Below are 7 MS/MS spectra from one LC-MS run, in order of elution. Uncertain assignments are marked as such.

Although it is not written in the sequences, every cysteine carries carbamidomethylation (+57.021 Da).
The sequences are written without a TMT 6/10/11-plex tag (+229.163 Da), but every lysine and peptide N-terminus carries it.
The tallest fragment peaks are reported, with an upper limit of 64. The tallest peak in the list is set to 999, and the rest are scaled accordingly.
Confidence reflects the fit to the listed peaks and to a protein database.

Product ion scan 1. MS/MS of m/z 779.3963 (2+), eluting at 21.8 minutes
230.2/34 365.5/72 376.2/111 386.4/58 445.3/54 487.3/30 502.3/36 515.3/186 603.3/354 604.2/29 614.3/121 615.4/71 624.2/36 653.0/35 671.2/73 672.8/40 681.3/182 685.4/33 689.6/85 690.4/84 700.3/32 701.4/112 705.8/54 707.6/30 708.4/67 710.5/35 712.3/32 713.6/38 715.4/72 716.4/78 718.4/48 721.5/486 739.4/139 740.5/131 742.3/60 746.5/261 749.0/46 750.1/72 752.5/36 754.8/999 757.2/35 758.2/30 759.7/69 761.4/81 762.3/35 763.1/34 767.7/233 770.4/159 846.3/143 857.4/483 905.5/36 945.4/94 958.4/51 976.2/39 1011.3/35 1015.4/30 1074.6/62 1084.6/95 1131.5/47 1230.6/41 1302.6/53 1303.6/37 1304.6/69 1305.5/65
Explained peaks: 376.2 y1 +K | 701.4 y4 +TGS(+79.97) | 386.4 b2 +GV | 515.3 b3 +E | 614.3 b4 +V | 671.2 b5 +G | 742.3 b6 +A | 857.4 b7 +D | 958.4 b8 +T | 1015.4 b9 +G | 445.3 y2-H3PO4 | 502.3 y3-H3PO4 | 603.3 y4-H3PO4 | 718.4 y5-H3PO4 | 846.3 y7-H3PO4 | 945.4 y8-H3PO4 | 1074.6 y9-H3PO4 | 1084.6 b10-H3PO4 | 487.3 a3 | 770.4 prec-H2O 2+ | 604.2 y4-H3PO4 isotope
Shortlist:
#1 GVEVGADTGS(+79.97)K: confident
Mass error: -4.7 ppm | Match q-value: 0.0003 | Neutral mass: 1556.778 Da | Order not shown by the fragments: G1-V2

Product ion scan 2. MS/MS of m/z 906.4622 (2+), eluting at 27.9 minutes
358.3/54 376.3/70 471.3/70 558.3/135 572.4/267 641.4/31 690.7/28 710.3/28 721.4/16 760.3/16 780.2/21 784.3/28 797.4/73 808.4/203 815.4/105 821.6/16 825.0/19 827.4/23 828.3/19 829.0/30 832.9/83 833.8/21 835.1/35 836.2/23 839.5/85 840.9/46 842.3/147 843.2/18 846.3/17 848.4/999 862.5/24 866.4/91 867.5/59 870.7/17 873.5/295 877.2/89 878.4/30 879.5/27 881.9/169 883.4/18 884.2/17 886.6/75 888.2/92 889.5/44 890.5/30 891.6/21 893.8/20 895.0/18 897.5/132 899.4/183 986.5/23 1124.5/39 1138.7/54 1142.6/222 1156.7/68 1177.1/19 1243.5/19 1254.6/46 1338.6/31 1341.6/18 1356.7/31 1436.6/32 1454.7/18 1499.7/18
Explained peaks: 376.3 y1 +K | 572.4 y3 +PV | 1254.6 y9 | 471.3 b2 +QL | 558.3 b3 +S | 784.3 b5 +PE | 899.4 b6 +D | 986.5 b7 +S | 1436.6 b11 | 641.4 y4-H3PO4 | 808.4 y5-H2O | 815.4 y6-H3PO4 | 1156.7 y9-H3PO4 | 1356.7 y11-H3PO4 | 1142.6 b9-H3PO4 | 1338.6 b11-H3PO4 | 897.5 prec-H2O 2+
Shortlist:
#1 QLSPEDSSS(+79.97)PVK: fairly confident
Mass error: -1.2 ppm | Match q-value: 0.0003 | Neutral mass: 1810.910 Da | Order not shown by the fragments: Q1-L2, P4-E5, S8-S9, P10-V11

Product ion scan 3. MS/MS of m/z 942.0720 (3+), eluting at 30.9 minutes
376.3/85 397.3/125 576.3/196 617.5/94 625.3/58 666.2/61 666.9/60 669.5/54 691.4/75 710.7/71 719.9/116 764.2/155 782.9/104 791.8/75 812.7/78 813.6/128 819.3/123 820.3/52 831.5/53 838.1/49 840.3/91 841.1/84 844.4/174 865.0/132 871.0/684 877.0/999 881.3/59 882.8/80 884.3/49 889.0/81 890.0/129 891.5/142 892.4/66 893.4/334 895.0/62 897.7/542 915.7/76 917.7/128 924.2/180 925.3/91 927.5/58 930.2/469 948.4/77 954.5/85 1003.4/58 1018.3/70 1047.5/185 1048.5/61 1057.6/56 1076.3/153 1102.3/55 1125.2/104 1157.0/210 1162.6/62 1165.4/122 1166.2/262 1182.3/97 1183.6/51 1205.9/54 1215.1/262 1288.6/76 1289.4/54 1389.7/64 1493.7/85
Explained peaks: 376.3 y1 +K | 576.3 y3 +AE | 691.4 y4 +D | 819.3 y5 +Q | 948.4 y6 +E | 1047.5 y7 +V | 1162.6 y8 +D | 812.7 y12 2+ | 1166.2 y19 2+ | 397.3 b1 +S(+79.97) | 625.3 b3 +PM | 927.5 b6 +STN | 669.5 b10 2+ | 719.9 b11 2+ +T | 1125.2 b18 2+ | 1288.6 y10-H3PO4 | 1389.7 y11-H3PO4 | 764.2 y12-H3PO4 2+ | 813.6 y13-H3PO4 2+ | 1157.0 y19-H2O 2+ | 1102.3 b9-H3PO4 | 1182.3 b9-H2O | 710.7 b11-H2O 2+ | 782.9 b13-H3PO4 2+ | 840.3 b14-H3PO4 2+ | 890.0 b15-H3PO4 2+ | 954.5 b16-H3PO4 2+ | 1018.3 b17-H3PO4 2+ | 1076.3 b18-H3PO4 2+ | 820.3 y5 isotope | 1048.5 y7 isotope | 1289.4 y10-H3PO4 isotope
Shortlist:
#1 S(+79.97)PMSTNSSVHTGS(+79.97)DVEQDAEK: tentative
#2 S(+79.97)PMSTNSSVHT(+79.97)GSDVEQDAEK: doubtful
These differ only in where the modification sits.
Neutral mass: 2823.194 Da

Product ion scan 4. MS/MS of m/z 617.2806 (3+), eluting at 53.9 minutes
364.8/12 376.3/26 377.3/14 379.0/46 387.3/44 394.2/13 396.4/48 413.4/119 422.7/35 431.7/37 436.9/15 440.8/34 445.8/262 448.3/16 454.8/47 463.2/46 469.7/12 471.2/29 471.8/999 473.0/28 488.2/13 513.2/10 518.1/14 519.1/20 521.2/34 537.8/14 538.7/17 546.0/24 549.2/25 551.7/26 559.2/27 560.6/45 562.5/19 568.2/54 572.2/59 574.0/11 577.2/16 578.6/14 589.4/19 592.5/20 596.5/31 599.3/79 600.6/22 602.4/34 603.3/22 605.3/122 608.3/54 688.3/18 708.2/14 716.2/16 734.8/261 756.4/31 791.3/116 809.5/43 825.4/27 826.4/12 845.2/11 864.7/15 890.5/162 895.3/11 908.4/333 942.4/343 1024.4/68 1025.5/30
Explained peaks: 549.2 y4 | 942.4 y7 +PES(+79.97) | 471.8 y7 2+ | 521.2 y8 2+ +V | 809.5 b5 | 908.4 b6 +V | 422.7 y7-H3PO4 2+ | 791.3 b5-H2O | 890.5 b6-H2O | 445.8 b6-H2O 2+ | 602.4 b9-H3PO4 2+
Shortlist:
#1 S(+79.97)LPTTVPES(+79.97)PNYR: leaning
#2 SLPT(+79.97)TVPES(+79.97)PNYR: doubtful
These differ only in where the modification sits.
Neutral mass: 1848.820 Da

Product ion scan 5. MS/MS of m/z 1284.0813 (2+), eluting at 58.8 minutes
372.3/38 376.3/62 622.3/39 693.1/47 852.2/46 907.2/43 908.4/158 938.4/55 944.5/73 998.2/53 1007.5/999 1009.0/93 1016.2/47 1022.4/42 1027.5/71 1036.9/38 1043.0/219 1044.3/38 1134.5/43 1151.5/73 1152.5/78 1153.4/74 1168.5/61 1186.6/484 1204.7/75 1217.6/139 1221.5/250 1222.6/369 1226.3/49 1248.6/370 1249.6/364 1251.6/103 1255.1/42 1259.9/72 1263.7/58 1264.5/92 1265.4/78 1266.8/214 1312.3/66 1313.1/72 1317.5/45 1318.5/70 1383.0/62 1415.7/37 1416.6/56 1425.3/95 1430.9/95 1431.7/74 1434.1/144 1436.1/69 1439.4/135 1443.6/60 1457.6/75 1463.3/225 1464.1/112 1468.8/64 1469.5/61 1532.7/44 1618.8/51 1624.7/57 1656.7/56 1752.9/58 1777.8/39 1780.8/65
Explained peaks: 376.3 y1 +K | 1151.5 y8 | 1248.6 y9 +P | 622.3 b3 +DYN | 938.4 b7 | 1152.5 b9 +TI | 1416.6 b11 +S(+79.97)P | 1317.5 y10-H3PO4 | 1430.9 y11-H3PO4 | 1618.8 y13-H3PO4 | 1022.4 b8-NH3 | 1221.5 b10-H3PO4 | 1318.5 b11-H3PO4 | 1249.6 y9 isotope
Shortlist:
#1 DYNASASTIS(+79.97)PPSSMEEDK: confident
Mass error: -2.8 ppm | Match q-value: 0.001 | Neutral mass: 2566.148 Da | Order not shown by the fragments: D1-N3, A4-S7, T8-I9, P12-D18

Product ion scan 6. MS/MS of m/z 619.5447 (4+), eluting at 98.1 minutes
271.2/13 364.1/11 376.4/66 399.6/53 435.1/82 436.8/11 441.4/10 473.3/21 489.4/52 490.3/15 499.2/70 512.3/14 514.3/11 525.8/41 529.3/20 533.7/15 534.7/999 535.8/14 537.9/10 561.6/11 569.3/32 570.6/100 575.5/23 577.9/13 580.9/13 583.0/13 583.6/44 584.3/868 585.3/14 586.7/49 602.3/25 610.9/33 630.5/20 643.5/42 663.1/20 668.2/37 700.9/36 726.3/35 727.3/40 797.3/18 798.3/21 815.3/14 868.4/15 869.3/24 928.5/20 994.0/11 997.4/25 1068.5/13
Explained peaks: 376.4 y1 +K | 489.4 y2 +I | 602.3 y3 +L | 584.3 y3-H2O | 727.3 b11-H2O 2+ | 928.5 b15-H2O 2+ | 490.3 y2 isotope | 585.3 y3-H2O isotope
Shortlist:
#1 GTGQS(+79.97)DDSDIWDDTALIK: tentative
#2 GT(+79.97)GQSDDSDIWDDTALIK: doubtful
#3 GTGQSDDS(+79.97)DIWDDTALIK: doubtful
These differ only in where the modification sits.
Neutral mass: 2474.150 Da

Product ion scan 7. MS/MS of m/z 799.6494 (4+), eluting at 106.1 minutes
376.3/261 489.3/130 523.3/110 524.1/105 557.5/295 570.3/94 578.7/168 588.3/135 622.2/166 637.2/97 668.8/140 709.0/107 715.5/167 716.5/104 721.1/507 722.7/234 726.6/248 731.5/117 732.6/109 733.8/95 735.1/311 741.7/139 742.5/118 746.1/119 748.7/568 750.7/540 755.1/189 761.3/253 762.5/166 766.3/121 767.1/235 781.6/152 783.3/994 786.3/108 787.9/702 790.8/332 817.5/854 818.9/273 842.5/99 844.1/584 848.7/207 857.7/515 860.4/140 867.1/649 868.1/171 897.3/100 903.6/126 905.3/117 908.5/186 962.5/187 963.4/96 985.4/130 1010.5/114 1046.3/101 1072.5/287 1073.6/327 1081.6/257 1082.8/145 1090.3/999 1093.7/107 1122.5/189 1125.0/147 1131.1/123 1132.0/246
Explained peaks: 735.1 y6 | 721.1 y13 2+ | 857.7 y16 2+ +TAT | 1093.7 y20 2+ | 557.5 b3 +IDV | 1010.5 b7 | 1131.1 b19 2+ | 908.5 y9-H3PO4
Shortlist:
#1 IDVPQDLEDDLTATPLSHATVPQS(+79.97)PAR: fairly confident
Mass error: -0.5 ppm | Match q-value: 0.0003 | Neutral mass: 3194.568 Da | Order not shown by the fragments: I1-V3, P4-L7, E8-L11, T12-T14, P15-A19, T20-V21, P22-R27

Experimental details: The sample originates from Homo sapiens. Sample conditions: strain: HEK293T; material: cells; extract: phosphopeptide enrichment (Fe-NTA); fraction: 4. Protease: trypsin. Mass spectrometer Orbitrap Fusion Lumos, fragmentation CID. MS2 resolution: low (0.5 m/z tolerance).